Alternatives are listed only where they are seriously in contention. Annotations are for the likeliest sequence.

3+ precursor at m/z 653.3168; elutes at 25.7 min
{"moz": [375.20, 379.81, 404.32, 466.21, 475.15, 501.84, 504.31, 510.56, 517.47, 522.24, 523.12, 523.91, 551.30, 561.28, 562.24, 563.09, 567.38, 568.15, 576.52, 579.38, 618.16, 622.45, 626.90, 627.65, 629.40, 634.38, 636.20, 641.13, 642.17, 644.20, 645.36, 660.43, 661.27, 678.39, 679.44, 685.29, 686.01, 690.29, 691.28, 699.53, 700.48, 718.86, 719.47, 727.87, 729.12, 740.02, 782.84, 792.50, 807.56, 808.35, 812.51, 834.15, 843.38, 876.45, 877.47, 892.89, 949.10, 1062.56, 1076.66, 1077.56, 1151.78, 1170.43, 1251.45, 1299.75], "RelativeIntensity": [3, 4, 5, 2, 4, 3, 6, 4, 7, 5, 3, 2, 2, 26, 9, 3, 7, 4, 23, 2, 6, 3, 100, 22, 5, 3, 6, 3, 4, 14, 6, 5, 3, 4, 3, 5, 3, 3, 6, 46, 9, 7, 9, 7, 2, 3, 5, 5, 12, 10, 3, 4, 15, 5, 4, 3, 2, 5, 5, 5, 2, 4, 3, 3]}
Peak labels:
b12(2+): 699.53
y5: 561.28
b10(2+): 576.52
y7: 807.56
y5 M+1: 562.24
b13(2+): 727.87
y6: 660.43
b4: 522.24
y3: 375.20
Best hit: KETYPANDTMFVGETVR - 99%
Molecular formula: C85H132N22O29S | Precursor error: +1.8 ppm | Measured neutral mass: 1956.929 Da

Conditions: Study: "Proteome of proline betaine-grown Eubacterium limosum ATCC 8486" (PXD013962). Sample organism: Eubacterium limosum. Digestion of the proteins employed trypsin. Measured on Orbitrap Fusion. The fragment scans are low resolution (about ±0.5 m/z).